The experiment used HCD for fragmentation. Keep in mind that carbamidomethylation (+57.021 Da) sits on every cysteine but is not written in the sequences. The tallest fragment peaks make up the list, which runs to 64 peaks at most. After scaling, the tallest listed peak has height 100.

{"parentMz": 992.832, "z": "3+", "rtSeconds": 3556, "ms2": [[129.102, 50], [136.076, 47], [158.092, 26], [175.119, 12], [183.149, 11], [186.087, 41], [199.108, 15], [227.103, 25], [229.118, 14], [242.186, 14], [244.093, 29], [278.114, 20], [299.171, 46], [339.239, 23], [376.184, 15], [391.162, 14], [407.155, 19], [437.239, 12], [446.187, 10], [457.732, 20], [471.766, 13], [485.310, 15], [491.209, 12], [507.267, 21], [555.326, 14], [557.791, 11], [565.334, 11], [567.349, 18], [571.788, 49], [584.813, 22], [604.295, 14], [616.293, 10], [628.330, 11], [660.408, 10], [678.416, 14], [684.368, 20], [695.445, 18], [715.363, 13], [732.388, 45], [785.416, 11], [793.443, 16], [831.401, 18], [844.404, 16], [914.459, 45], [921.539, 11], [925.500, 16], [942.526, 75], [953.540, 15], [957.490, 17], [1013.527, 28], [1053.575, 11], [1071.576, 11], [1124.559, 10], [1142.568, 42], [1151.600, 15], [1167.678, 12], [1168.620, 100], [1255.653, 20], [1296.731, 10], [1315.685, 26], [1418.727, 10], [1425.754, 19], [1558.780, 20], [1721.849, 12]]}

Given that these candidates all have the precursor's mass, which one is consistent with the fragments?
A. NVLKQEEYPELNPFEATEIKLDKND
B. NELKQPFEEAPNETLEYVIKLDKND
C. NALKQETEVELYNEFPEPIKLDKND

Answer: C
Counting the matched b and y ions gives 4 for A, 5 for B and 27 for C.

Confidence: near certain
Peak annotations: y3 = 376.184 | y4 = 491.209 | y5 = 604.295 | y6 = 732.388 | y8 = 942.526 | y8^2+ = 471.766 | y9 = 1071.576 | y10 = 1168.620 | y10^2+ = 584.813 | y11 = 1315.685 | y13 = 1558.780 | y14 = 1721.849 | b2 = 186.087 | b3 = 299.171 | b5 = 555.326 | b6 = 684.368 | b7 = 785.416 | b8 = 914.459 | b8^2+ = 457.732 | b9 = 1013.527 | b9^2+ = 507.267 | b10 = 1142.568 | b10^2+ = 571.788 | b11 = 1255.653 | b11^2+ = 628.330 | b12 = 1418.727 | b14^2+ = 831.401 | y6-17 = 715.363 | y8-17 = 925.500 | y10-17 = 1151.600 | b10-18 = 1124.559 | a2 = 158.092 | internal-PE-28 = 199.108 | internal-PE = 227.103 | internal-EV = 229.118 | internal-LK = 242.186 | internal-NE = 244.093 | internal-YN = 278.114 | internal-PIK = 339.239 | internal-NEF = 391.162 | internal-YNE = 407.155 | internal-PEPI = 437.239 | internal-KLDK = 485.310 | internal-PEPIK = 565.334 | internal-PIKLD = 567.349 | internal-PEPIKL = 678.416 | internal-PIKLDK = 695.445 | immonium Y = 136.076